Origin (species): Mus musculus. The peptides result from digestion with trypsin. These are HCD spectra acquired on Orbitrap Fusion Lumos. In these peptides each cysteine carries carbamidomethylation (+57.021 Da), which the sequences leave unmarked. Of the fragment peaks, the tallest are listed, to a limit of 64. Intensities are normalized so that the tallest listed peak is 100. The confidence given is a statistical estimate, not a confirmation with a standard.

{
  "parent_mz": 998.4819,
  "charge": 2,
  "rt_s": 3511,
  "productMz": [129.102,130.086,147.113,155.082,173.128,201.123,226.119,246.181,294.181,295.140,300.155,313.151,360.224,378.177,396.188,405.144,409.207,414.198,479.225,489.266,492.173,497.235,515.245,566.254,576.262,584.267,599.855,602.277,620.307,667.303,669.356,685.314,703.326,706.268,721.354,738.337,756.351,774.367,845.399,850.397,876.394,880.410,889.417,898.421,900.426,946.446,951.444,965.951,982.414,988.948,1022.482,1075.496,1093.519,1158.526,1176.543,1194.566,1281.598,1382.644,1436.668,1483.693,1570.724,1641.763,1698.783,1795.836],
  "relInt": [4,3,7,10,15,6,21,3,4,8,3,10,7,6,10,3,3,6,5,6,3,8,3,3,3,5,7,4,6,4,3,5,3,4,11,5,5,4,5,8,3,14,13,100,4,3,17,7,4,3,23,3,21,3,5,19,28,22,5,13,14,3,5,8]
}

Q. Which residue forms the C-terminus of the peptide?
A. Lysine, K.

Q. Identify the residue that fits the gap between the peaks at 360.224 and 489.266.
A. That is a gap of 129.042, so it matches glutamate (E) (residue mass 129.043).

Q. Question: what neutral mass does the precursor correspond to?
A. 1994.949 Da, i.e. (m/z − 1.00728) × 2.

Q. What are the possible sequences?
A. TVPGASTTSTAATETMENVK - 99%

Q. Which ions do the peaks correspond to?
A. {"898.421": "y18++", "1281.598": "y12", "1022.482": "y9", "1382.644": "y13", "226.119": "int PGA", "1093.519": "y10", "1194.566": "y11", "951.444": "y8", "173.128": "a2", "1570.724": "y15", "889.417": "y18-H2O++", "1483.693": "y14", "721.354": "y6", "155.082": "int PG", "313.151": "int PGAS", "850.397": "y7", "1795.836": "y18", "360.224": "y3", "147.113": "y1", "489.266": "y4", "620.307": "y5", "201.123": "b2", "414.198": "int PGAST", "1698.783": "y17", "129.102": "y1-H2O", "246.181": "y2", "515.245": "int PGASTT", "130.086": "y1-NH3", "1641.763": "y16"}

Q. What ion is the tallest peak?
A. What appears at m/z 898.421 is y18++, namely the last 18 residues (PGASTTSTAATETMENVK), charge 2+.